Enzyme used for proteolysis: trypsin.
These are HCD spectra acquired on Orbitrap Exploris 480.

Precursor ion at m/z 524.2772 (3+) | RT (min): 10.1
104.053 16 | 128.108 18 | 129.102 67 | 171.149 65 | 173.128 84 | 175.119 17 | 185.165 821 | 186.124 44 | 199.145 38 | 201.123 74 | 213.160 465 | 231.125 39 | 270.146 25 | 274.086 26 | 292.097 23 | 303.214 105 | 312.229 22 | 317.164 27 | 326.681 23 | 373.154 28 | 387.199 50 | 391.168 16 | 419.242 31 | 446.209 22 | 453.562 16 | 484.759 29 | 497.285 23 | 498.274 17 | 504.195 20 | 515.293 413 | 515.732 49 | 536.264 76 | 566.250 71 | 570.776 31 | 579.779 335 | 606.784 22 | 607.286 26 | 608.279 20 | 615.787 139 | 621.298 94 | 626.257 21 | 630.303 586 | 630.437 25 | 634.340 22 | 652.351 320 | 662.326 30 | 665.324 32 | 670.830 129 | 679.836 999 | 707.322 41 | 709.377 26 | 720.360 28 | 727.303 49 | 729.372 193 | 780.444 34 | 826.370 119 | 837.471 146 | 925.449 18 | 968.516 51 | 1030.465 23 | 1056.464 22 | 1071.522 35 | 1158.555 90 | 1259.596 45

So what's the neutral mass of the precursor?
The value is 1569.810 Da, the product of (m/z − 1.00728) and 3.

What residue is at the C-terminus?
It is lysine (K).

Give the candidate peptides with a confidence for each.
IVVTSCMGKHPDRK, probability 0.99

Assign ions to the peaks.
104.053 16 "M immonium" | 128.108 18 "n/a" | 129.102 67 "y1-H2O" | 171.149 65 "VV-CO internal" | 173.128 84 "VT-CO internal" | 175.119 17 "n/a" | 185.165 821 "a2" | 186.124 44 "GK internal" | 199.145 38 "VV internal" | 201.123 74 "VT internal" | 213.160 465 "b2" | 231.125 39 "n/a" | 270.146 25 "n/a" | 274.086 26 "TSC-H2O internal" | 292.097 23 "TSC internal" | 303.214 105 "y2" | 312.229 22 "b3" | 317.164 27 "MGK internal" | 326.681 23 "y5++" | 373.154 28 "n/a" | 387.199 50 "n/a" | 391.168 16 "VTSC internal" | 419.242 31 "y7++" | 446.209 22 "n/a" | 453.562 16 "y12+++" | 484.759 29 "y8++" | 497.285 23 "y4-H2O" | 498.274 17 "n/a" | 504.195 20 "n/a" | 515.293 413 "y4" | 515.732 49 "n/a" | 536.264 76 "y9++" | 566.250 71 "n/a" | 570.776 31 "y10-H2O++" | 579.779 335 "y10++" | 606.784 22 "n/a" | 607.286 26 "n/a" | 608.279 20 "n/a" | 615.787 139 "n/a" | 621.298 94 "y11-H2O++" | 626.257 21 "n/a" | 630.303 586 "y11++" | 630.437 25 "n/a" | 634.340 22 "y5-H2O" | 652.351 320 "y5" | 662.326 30 "n/a" | 665.324 32 "n/a" | 670.830 129 "y12-H2O++" | 679.836 999 "y12++" | 707.322 41 "n/a" | 709.377 26 "n/a" | 720.360 28 "y13-H2O++" | 727.303 49 "n/a" | 729.372 193 "y13++" | 780.444 34 "y6" | 826.370 119 "n/a" | 837.471 146 "y7" | 925.449 18 "n/a" | 968.516 51 "y8" | 1030.465 23 "n/a" | 1056.464 22 "n/a" | 1071.522 35 "y9" | 1158.555 90 "y10" | 1259.596 45 "y11"